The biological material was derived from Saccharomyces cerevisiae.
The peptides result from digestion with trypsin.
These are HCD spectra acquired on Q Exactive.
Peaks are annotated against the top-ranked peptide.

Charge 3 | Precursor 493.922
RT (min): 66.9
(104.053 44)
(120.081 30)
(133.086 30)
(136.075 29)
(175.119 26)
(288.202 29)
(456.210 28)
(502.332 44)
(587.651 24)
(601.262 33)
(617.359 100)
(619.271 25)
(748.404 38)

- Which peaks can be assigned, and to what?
  617.36 = y5, 502.33 = y4, 104.05 = immonium M, 748.40 = y6, 601.26 = b5-H2O, 136.08 = immonium Y, 288.20 = y2, 456.21 = b4, 175.12 = y1, 619.27 = b5

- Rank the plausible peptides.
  {"TPEQYIMDTLLR": 0.99}

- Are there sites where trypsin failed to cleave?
  Zero missed sites.